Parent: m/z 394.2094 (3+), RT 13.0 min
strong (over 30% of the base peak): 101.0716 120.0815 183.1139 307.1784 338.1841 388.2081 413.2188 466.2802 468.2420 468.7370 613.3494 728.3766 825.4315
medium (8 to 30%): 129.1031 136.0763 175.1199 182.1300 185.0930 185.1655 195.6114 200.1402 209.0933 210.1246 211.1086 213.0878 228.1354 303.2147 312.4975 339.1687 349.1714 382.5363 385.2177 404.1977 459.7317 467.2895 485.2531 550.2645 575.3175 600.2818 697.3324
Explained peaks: 101.0716 is a1, 120.0815 is imm. F, 129.1031 is y1-H2O, 136.0763 is imm. Y, 185.0930 is internal PD-CO, 200.1402 is a2, 210.1246 is b2-H2O, 211.1086 is b2-NH3, 213.0878 is internal PD, 228.1354 is b2, 303.2147 is y2, 307.1784 is y4^2, 338.1841 is b3-H2O, 339.1687 is b3-NH3, 388.2081 is precursor-H2O^3, 413.2188 is y6^2, 466.2802 is y3, 468.2420 is y7-H2O^2, 468.7370 is y7-NH3^2, 550.2645 is b5-H2O, 613.3494 is y4, 697.3324 is b6-H2O, 728.3766 is y5, 825.4315 is y6
Ranking:
* QVQPDFYRK, 99%
PTMs: none
Elemental formula: C54H81N15O15
Share of listed intensity explained: 76%
Protein: DNA-directed RNA polymerase subunit beta (rpoB, A0A4P6HLU9)
Position in protein: 239-247
Order not shown by the fragments: Q1-V2, R8-K9

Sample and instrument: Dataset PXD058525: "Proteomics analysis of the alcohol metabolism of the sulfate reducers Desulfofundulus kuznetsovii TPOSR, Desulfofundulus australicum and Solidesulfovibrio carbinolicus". Recorded for this sample: material: cells; genotype: wild type; treatment: electron donor: ethanol; dose: 20 mM; medium: sulfate basal medium with cobalt and vitamin B12; time: mid-exponential phase. Proteolysis was carried out with trypsin. Mass spectrometer Orbitrap Exploris 480, fragmentation HCD.